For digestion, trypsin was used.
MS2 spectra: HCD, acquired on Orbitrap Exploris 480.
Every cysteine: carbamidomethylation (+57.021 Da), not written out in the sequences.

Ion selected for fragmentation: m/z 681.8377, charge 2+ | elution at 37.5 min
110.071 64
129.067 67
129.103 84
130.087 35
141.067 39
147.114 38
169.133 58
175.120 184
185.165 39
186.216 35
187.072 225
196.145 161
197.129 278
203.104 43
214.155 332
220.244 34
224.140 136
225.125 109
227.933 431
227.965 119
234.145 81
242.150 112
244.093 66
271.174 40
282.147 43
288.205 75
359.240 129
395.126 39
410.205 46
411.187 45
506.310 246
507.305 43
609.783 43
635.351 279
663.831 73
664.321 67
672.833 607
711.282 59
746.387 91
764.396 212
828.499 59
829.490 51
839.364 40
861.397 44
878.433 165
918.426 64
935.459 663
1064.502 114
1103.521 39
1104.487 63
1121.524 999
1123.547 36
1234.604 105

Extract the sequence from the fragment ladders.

Precursor: m/z 681.8377; charge: 2+; neutral mass: 1361.661 Da.

We read the y series from the C-terminus, starting from water plus a proton (19.018):
y1 175.120: +156.102 = R
y2 288.205: +113.085 = L/I
y3 359.240: +71.035 = A
y4 506.310: +147.070 = F
y5 635.351: +129.041 = E
y6 764.396: +129.045 = E
y7 878.433: +114.037 = N
y8 935.459: +57.026 = G
y9 1064.502: +129.043 = E
y10 1121.524: +57.022 = G
y11 1234.604: +113.080 = L/I
From the end of the y ladder to the whole peptide (MH+): 128.06 = Q

The match is the peptide QLGEGNEEFALR. Its calculated mass is 1361.658 Da. The masses do not tell L from I, so that choice is not read from the ladders.

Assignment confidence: confident
Matched peaks: y10 at 1121.524, y8 at 935.459, p-H2O++ at 672.833, a2 at 214.155, y5 at 635.351, y4 at 506.310, int GE at 187.072, y6 at 764.396, y1 at 175.120, y7 at 878.433, b2-H2O at 224.140, y3 at 359.240, y9 at 1064.502, b2 at 242.150, b2-NH3 at 225.125, y11 at 1234.604, y6-H2O at 746.387, y2 at 288.205, int NE at 244.093, y8-NH3 at 918.426, y10-NH3 at 1104.487, b4-H2O at 410.205, b4-NH3 at 411.187, b3-NH3 at 282.147, a3 at 271.174, y10-H2O at 1103.521